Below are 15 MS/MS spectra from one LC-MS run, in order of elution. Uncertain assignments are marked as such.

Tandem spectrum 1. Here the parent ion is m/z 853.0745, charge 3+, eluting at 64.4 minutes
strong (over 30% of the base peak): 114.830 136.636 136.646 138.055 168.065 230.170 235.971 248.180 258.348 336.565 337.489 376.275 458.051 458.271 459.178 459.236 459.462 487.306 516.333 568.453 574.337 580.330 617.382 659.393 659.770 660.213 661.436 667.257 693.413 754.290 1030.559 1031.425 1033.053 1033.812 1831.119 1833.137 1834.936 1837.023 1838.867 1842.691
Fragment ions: 230.17: cleaved tag | 516.33: y3-CH4SO+ | 376.28: y1+ | 580.33: y3+ | 487.31: b3+ | 693.41: y4+ | 574.34: b4+
Best match: [TMT6plex]-ASVSTNQDTDENDQELGM[Oxidation]K[TMT6plex] picked at isotope +1
Posterior probability: 0.80
Runners-up: other (confidence 0.20)

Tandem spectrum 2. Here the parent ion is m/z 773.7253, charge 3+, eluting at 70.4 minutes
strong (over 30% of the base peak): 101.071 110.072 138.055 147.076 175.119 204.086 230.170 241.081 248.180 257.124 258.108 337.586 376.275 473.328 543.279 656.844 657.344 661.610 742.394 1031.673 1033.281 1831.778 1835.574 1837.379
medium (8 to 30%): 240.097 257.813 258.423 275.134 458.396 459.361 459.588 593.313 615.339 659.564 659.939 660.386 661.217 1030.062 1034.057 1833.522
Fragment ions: 230.17: cleaved tag | 257.12: y2-H2O+ | 147.08: y1+ | 258.11: y2-NH3+ | 657.34: b9++ isotope | 656.84: b9++ | 101.07: immonium Q | 543.28: b7++ | 275.13: y2+ | 615.34: b3+
Best match: [TMT6plex]-RNDINNEVQLGASSDTVQQ picked at isotope +2
Posterior probability: 0.90
Modified residues: a TMT 6/10/11-plex tag on the N-terminus
Bond coverage: 5 of 18
From protein: Isoform 2 of E3 SUMO-protein ligase PIAS2 (Pias2, Q8C5D8-2)
Protein positions: 554-572

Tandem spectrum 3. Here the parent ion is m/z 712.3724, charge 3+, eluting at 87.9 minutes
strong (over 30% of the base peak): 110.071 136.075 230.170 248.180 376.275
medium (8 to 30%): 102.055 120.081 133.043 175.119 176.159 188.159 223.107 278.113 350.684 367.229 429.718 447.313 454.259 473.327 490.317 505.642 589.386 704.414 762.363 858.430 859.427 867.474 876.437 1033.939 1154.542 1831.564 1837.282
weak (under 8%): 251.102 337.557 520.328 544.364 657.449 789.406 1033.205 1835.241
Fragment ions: 230.17: cleaved tag | 136.08: immonium Y | 376.28: y1+ | 110.07: immonium H | 490.32: y2+ | 704.41: y4+ | 429.72: b6-H2O++ | 589.39: y3+ | 867.47: y5+ | 367.23: b1+ | 350.68: b4-H2O++ | 876.44: b6+ | 859.43: b6-H2O+ isotope | 278.11: YN internal | 858.43: b6-H2O+ | 223.11: SY-CO internal | 454.26: b2+ | 789.41: b5+ | 251.10: SY internal
Best match: [TMT6plex]-HSYTASYNIYDVNK[TMT6plex] picked at isotope +2
Posterior probability: 0.95
Modified residues: a TMT 6/10/11-plex tag on the N-terminus and a TMT 6/10/11-plex tag on K14
Bond coverage: 9 of 13
From protein: Dipeptidyl peptidase 4 (Dpp4, P28843)
Protein positions: 120-133

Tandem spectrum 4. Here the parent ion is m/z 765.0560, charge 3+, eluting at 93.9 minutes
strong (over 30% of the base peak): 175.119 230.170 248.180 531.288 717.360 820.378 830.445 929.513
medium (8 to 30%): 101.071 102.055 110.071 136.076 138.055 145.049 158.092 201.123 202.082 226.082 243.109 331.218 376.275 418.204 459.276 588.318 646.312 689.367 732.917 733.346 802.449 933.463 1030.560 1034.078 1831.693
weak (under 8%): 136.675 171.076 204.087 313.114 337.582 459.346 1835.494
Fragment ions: 717.36: b4+ | 830.45: b5+ | 820.38: y7+ | 230.17: cleaved tag | 175.12: y1+ | 929.51: b6+ | 531.29: y4+ | 933.46: y8+ | 588.32: b3+ | 102.06: immonium E | 733.35: y6+ | 802.45: a5+ | 331.22: b1+ | 689.37: a4+ | 243.11: NQ internal | 418.20: y3+ | 101.07: immonium Q | 202.08: SN internal | 201.12: VT internal | 459.28: b2+ | 646.31: y5+ | 1030.56: b7+ | 158.09: y1-NH3+
Best match: [TMT6plex]-TQEELVTSNQLSSDLNER picked at isotope +1
Posterior probability: 0.99
Modified residues: a TMT 6/10/11-plex tag on the N-terminus
Bond coverage: 14 of 17
From protein: Golgin subfamily A member 1 (Golga1, Q9CW79)
Protein positions: 212-229

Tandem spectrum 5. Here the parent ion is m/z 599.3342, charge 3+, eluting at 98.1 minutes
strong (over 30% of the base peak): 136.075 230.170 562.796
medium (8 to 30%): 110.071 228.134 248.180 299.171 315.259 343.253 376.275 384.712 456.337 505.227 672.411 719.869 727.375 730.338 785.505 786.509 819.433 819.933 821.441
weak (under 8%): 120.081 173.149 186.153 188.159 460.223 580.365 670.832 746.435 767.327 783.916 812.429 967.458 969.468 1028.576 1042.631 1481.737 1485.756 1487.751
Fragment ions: 230.17: cleaved tag | 562.80: y7++ | 672.41: b4+ | 376.28: y1+ | 343.25: b1+ | 315.26: a1+ | 727.38: y10++ | 456.34: b2+ | 746.44: y4+ | 670.83: y9++
Best match: [TMT6plex]-LITDLQDQNQK[TMT6plex] with a sodium ion in place of a proton (+21.982 Da) (unlocalised)
Posterior probability: 0.90
From protein: Kinesin-1 heavy chain (Kif5b, Q61768)
Protein positions: 729-739

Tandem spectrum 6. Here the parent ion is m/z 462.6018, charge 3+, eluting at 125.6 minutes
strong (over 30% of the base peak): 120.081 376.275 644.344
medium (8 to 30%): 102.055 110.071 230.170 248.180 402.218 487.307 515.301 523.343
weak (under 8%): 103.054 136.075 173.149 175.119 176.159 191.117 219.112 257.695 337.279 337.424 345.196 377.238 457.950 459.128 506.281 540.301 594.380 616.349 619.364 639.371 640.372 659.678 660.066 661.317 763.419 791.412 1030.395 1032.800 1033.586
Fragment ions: 120.08: immonium F | 376.28: y1+ | 644.34: b4+ | 230.17: cleaved tag | 523.34: y2+ | 515.30: b3+ | 402.22: b2+ | 487.31: a3+ | 102.06: immonium E | 616.35: a4+ | 594.38: y3+ | 191.12: FA-CO internal | 345.20: b1+ | 791.41: b5+ | 763.42: a5+ | 219.11: FA internal
Best match: [TMT6plex]-DGIEFAFK[TMT6plex] picked at isotope +1
Posterior probability: 0.99
Modified residues: a TMT 6/10/11-plex tag on the N-terminus and a TMT 6/10/11-plex tag on K8
Bond coverage: 7 of 7

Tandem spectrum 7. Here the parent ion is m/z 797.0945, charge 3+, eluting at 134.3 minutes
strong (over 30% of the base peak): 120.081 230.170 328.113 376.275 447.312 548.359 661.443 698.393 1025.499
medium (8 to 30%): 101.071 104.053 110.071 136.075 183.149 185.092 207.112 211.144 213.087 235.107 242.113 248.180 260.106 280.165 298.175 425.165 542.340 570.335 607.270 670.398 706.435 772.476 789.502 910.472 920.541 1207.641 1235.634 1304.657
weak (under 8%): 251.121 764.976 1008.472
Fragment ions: 548.36: y3+ | 1025.50: b9+ | 698.39: b6+ | 376.28: y1+ | 447.31: y2+ | 120.08: immonium F | 661.44: y4+ | 328.11: PDD internal | 230.17: cleaved tag | 183.15: PI-CO internal | 280.17: PIS-H2O internal | 570.34: b5+ | 789.50: y5+ | 910.47: b8+ | 670.40: a6+ | 260.11: MQ internal | 104.05: immonium M | 1304.66: b12-H2O+ | 101.07: immonium Q | 772.48: y5-NH3+ | 920.54: y6+ | 298.18: PIS internal | 425.17: PDDP internal | 211.14: PI internal | 235.11: SF internal | 542.34: a5+ | 185.09: PD-CO internal | 1207.64: a11+ | 207.11: SF-CO internal | 213.09: PD internal | 1235.63: b11+ | 1008.47: b9-NH3+
Best match: RNVTVQPDDPISFMQLTAK[TMT6plex]
Posterior probability: 0.99
Modified residues: a TMT 6/10/11-plex tag on K19
Precursor error: -2.4 ppm
Bond coverage: 11 of 18
From protein: Coatomer subunit beta (Copb1, Q9JIF7)
Protein positions: 661-679

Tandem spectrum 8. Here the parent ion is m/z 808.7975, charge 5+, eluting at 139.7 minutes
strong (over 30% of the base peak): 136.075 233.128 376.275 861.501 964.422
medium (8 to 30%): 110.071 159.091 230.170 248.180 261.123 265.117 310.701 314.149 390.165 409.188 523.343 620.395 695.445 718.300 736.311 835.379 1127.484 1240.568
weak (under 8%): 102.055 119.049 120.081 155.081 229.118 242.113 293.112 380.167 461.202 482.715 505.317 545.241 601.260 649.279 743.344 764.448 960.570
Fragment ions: 136.08: immonium Y | 861.50: y6+ | 964.42: b7+ | 233.13: PY-CO internal | 376.28: y1+ | 620.40: y3+ | 1127.48: b8+ | 261.12: PY internal | 390.17: PYE internal | 230.17: cleaved tag | 736.31: b5+ | 310.70: y3++ | 110.07: immonium H | 718.30: b5-H2O+ | 835.38: b6+ | 523.34: y2+ | 1240.57: b9+ | 265.12: TY internal | 461.20: PYEA internal | 293.11: EY internal | 960.57: y7+ | 649.28: b4+ | 102.06: immonium E | 764.45: y5+ | 155.08: PG internal | 242.11: PGS internal | 120.08: immonium F | 229.12: VE internal | 380.17: GGHQ internal
Best match: [TMT6plex]-DGSC[Carbamidomethyl]SVEYIPYEAGTYSLNVTYGGHQVPGSPFK[TMT6plex] picked at isotope +2
Posterior probability: 0.80
Runners-up: [TMT6plex]-DGSC[Carbamidomethyl]SVEYIPYEAGTYSLN[Deamidated]VTYGGHQVPGSPFK[TMT6plex] picked at isotope +1 (confidence 0.05)
The 1 Da shift has two readings: isotope or deamidation.
From protein: Filamin-A (Flna, Q8BTM8)
Protein positions: 1407-1439

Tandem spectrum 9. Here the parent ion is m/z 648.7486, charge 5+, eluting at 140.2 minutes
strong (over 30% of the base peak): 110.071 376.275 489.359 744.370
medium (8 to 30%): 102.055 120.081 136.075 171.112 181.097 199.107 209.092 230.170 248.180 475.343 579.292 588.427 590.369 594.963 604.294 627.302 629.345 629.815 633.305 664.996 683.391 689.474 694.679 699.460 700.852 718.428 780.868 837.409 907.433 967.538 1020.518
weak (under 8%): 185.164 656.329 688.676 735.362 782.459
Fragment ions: 376.28: y1+ | 489.36: y2+ | 110.07: immonium H | 744.37: b5+ | 907.43: b6+ | 230.17: cleaved tag | 588.43: y3+ | 694.68: b17+++ | 1020.52: b7+ | 136.08: immonium Y | 633.31: b15+++ | 181.10: PT-H2O internal | 102.06: immonium E | 171.11: VA internal | 579.29: b8++ | 604.29: b14+++ | 780.87: b12++ | 689.47: y4+ | 629.82: b9++ | 837.41: b13++ | 629.35: b4+ | 700.85: b11++ | 199.11: PT internal | 656.33: b10-H2O++
Best match: [TMT6plex]-NVADDYIHTAAC[Carbamidomethyl]LHSLALEEPTVIK[TMT6plex] picked at isotope +1
Posterior probability: 0.99
Modified residues: a TMT 6/10/11-plex tag on the N-terminus, carbamidomethylation on C12 and a TMT 6/10/11-plex tag on K25
Bond coverage: 16 of 24
From protein: Sorting nexin-5 (Snx5, Q9D8U8)
Protein positions: 239-263

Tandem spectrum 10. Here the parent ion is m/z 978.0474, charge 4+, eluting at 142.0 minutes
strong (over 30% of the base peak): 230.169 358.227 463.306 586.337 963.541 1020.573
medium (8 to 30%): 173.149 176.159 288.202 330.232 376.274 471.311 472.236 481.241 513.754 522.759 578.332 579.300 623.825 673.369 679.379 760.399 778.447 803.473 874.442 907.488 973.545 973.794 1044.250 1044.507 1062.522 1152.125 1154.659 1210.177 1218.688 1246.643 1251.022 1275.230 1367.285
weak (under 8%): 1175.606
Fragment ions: 230.17: cleaved tag | 463.31: y2+ | 586.34: b3+ | 358.23: b1+ | 1020.57: y7+ | 963.54: b20+++ | 803.47: y10++ | 679.38: y4+ | 1062.52: b8+ | 778.45: y5+ | 472.24: LQTE internal | 471.31: b2+ | 1246.64: b10+ | 1275.23: y16++ | 973.55: precursor-NH3++++ | 1152.13: b17++ | 376.27: y1+ | 973.79: precursor-NH3++++ isotope | 1044.51: b8-H2O+ | 1154.66: y14++ | 578.33: y3+ | 874.44: b6+ | 330.23: a1+ | 673.37: b4+ | 1367.29: y18++ | 1210.18: y15-NH3++ | 1218.69: y15++ | 907.49: y6+ | 760.40: b5+ | 1044.25: b22+++ | 1175.61: b9+
Best match: [TMT6plex]-QLDSSNSTIAILQTEK[TMT6plex]DK[TMT6plex]LDLEVTDSK[TMT6plex] picked at isotope +1
Posterior probability: 0.98
Modified residues: a TMT 6/10/11-plex tag on the N-terminus, a TMT 6/10/11-plex tag on K16, a TMT 6/10/11-plex tag on K18 and a TMT 6/10/11-plex tag on K27
Bond coverage: 20 of 26
From protein: General vesicular transport factor p115 (Uso1, Q9Z1Z0)
Protein positions: 877-903

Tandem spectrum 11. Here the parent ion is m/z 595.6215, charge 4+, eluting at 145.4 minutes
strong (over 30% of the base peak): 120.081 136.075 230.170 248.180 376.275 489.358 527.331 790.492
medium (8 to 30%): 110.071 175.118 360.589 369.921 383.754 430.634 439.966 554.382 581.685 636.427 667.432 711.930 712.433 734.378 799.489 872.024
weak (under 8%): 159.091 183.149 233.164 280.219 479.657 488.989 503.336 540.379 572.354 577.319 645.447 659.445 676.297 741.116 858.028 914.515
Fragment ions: 527.33: b7+++ | 376.28: y1+ | 120.08: immonium F | 230.17: cleaved tag | 489.36: y2+ | 790.49: b7++ | 136.08: immonium Y | 636.43: y3+ | 799.49: y4+ | 439.97: b5+++ | 554.38: b3++ | 369.92: b3+++ | 581.69: b8+++ | 872.02: b8++ | 914.52: y5+ | 488.99: b6+++ | 659.45: b5++
Best match: [TMT6plex]-K[TMT6plex]YK[TMT6plex]PLFDYFIK[TMT6plex] picked at isotope +1
Posterior probability: 0.99
Modified residues: a TMT 6/10/11-plex tag on the N-terminus, a TMT 6/10/11-plex tag on K1, a TMT 6/10/11-plex tag on K3 and a TMT 6/10/11-plex tag on K11
Bond coverage: 7 of 10
From protein: Isoleucine--tRNA ligase, cytoplasmic (Iars1, Q8BU30)
Protein positions: 288-298

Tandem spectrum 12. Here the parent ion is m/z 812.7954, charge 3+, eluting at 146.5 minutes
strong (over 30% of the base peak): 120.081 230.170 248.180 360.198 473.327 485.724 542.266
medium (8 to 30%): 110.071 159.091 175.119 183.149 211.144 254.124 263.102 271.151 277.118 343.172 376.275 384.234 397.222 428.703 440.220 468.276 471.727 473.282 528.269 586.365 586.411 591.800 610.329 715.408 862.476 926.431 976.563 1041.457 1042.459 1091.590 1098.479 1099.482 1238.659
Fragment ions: 473.33: y2+ | 485.72: b6++ | 542.27: b7++ | 230.17: cleaved tag | 468.28: b2+ | 110.07: immonium H | 376.28: y1+ | 159.09: immonium W | 586.41: y3+ | 397.22: PLW internal | 428.70: b5++ | 591.80: b8++
Best match: [TMT6plex]-THPMC[Carbamidomethyl]NLVASLPLWLPK[TMT6plex] picked at isotope +1
Posterior probability: 0.99
Modified residues: a TMT 6/10/11-plex tag on the N-terminus, carbamidomethylation on C5 and a TMT 6/10/11-plex tag on K17
Bond coverage: 8 of 16

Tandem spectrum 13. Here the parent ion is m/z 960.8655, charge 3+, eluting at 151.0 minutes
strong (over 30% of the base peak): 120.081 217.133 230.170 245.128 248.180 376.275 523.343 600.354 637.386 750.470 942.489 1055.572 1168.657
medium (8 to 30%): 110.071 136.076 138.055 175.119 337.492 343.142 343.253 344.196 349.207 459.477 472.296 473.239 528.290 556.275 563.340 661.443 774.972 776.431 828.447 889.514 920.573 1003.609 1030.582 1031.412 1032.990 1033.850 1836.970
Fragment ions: 230.17: cleaved tag | 600.35: b3+ | 376.28: y1+ | 942.49: b6+ | 245.13: PF internal | 1055.57: b7+ | 1168.66: b8+ | 217.13: PF-CO internal | 637.39: y3+ | 750.47: y4+ | 523.34: y2+ | 120.08: immonium F | 920.57: y6+ | 344.20: PFV internal | 472.30: b2+ | 343.25: b1+ | 343.14: PMN internal | 828.45: b5+ | 1003.61: y7-CH4SO+ | 473.24: PFVE internal
Best match: [TMT6plex]-LEQPMNLIPFVETAM[Oxidation]GLLNFK[TMT6plex] picked at isotope +1
Posterior probability: 0.90
Runners-up: [TMT6plex]-LEQPMNLIP[Oxidation]FVETAMGLLNFK[TMT6plex] picked at isotope +1 (confidence 0.10)
Positional isomers that this scan does not fully resolve.
Modified residues: a TMT 6/10/11-plex tag on the N-terminus, oxidation on M15 and a TMT 6/10/11-plex tag on K21
Bond coverage: 12 of 20
From protein: Citramalyl-CoA lyase, mitochondrial (Clybl, Q8R4N0)
Protein positions: 158-178

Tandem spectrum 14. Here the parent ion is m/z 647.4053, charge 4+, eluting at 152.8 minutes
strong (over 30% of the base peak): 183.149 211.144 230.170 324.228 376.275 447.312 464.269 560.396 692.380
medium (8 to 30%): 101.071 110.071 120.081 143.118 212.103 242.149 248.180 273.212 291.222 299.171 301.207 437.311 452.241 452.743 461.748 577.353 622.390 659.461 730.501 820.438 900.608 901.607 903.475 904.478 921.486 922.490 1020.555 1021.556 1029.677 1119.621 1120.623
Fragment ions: 447.31: y2+ | 376.28: y1+ | 560.40: y3+ | 211.14: PI internal | 230.17: cleaved tag | 692.38: b4+ | 324.23: PIL internal | 183.15: PI-CO internal | 464.27: b2+ | 577.35: b3+ | 904.48: b6-H2O+ isotope | 903.48: b6-H2O+ | 922.49: b6+ isotope | 659.46: y4+ | 820.44: b5+ | 921.49: b6+ | 101.07: immonium Q | 730.50: y5+ | 1021.56: b7+ isotope | 1020.56: b7+ | 301.21: b1+ | 901.61: y7+ isotope | 1120.62: b8+ isotope | 900.61: y7+ | 242.15: LQ internal | 1119.62: b8+ | 299.17: LQG internal | 437.31: PILL internal | 622.39: PILLQG internal | 273.21: a1+
Best match: [TMT6plex]-AYLDQTVVPILLQGLAVLAK[TMT6plex] picked at isotope +3
Posterior probability: 0.99
Modified residues: a TMT 6/10/11-plex tag on the N-terminus and a TMT 6/10/11-plex tag on K20
Bond coverage: 14 of 19
From protein: Protein dpy-30 homolog (Dpy30, Q99LT0)
Protein positions: 55-74

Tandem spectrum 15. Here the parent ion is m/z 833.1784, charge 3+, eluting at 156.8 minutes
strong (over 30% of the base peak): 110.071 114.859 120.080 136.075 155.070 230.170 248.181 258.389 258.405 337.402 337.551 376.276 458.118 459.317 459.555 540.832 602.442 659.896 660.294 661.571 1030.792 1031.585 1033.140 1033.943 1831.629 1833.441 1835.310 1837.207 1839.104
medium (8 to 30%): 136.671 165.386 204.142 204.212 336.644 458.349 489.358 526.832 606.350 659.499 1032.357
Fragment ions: 230.17: cleaved tag | 376.28: y1+ | 110.07: immonium H | 540.83: b6++ | 602.44: y3+ | 606.35: b7++ | 489.36: y2+
Best match: [TMT6plex]-K[TMT6plex]DGALHMIGSLAEILLK[TMT6plex] picked at isotope +1
Posterior probability: 0.75
Runners-up: other (confidence 0.25)

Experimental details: This one is from Mus musculus. Primary mouse lung fibroblasts were adapted for two weeks to different temperatures and medium osmolarities to study proteome and phosphoproteome adaptation to changes in water potential. Ten samples (five conditions in duplicate) were TMT-labelled, pooled and fractionated. Experimental condition: material: primary lung fibroblasts; tmt channels: control, hypoosmotic, hyperosmotic, low temperature, high temperature (duplicates) mixed in one run. The sample was digested using trypsin. Instrument used: Q Exactive. Fragmentation used: HCD.